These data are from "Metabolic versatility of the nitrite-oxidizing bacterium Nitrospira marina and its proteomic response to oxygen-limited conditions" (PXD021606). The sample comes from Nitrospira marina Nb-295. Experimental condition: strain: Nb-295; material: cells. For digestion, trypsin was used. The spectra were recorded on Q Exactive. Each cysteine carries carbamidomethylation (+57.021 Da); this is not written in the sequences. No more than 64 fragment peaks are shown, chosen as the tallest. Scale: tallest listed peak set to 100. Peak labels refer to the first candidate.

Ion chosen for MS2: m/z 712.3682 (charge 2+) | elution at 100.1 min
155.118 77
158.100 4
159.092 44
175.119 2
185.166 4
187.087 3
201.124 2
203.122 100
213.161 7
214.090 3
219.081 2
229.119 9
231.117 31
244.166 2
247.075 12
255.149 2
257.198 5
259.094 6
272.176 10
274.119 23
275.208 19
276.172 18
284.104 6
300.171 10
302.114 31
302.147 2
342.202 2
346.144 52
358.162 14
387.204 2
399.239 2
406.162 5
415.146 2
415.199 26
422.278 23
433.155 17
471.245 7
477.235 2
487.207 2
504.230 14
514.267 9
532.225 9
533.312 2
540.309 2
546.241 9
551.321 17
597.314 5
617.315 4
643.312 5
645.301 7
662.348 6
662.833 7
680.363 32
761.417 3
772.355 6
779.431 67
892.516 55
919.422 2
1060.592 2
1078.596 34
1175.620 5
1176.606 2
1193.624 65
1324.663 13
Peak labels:
275.21,y2+ +KK
422.28,y3+ +F
551.32,y4+ +E
680.36,y5+ +E
779.43,y6+ +V
892.52,y7+ +L
1078.60,y8+ +W
1193.62,y9+ +D
597.31,y9++
1324.66,y10+ +M
662.83,y10++
231.12,b2+ +VM
346.14,b3+ +D
532.23,b4+ +W
257.20,y2-H2O+
533.31,y4-H2O+
662.35,y5-H2O+
761.42,y6-H2O+
1060.59,y8-H2O+
1175.62,y9-H2O+
1176.61,y9-NH3+
203.12,a2+
504.23,a4+
185.17,internal LV-CO
201.12,internal VE-CO
213.16,internal LV
219.08,internal MD-CO
229.12,internal VE
247.08,internal MD
259.09,internal EE
272.18,internal WL-CO
274.12,internal DW-CO
276.17,internal FK
300.17,internal WL
302.11,internal DW
342.20,internal LVE
358.16,internal VEE
399.24,internal WLV
406.16,internal EEF
415.20,internal DWL
433.16,internal MDW
471.25,internal LVEE
514.27,internal DWLV
546.24,internal MDWL
159.09,Imm-W
Candidate: VMDWLVEEFKK
Match confidence: 99%
Mods: none
Chemical formula: C67H102N14O18S
Calculated mass: 1422.7217 Da
Bond coverage: 9 of 10
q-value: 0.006
Residues whose order the peaks leave open: none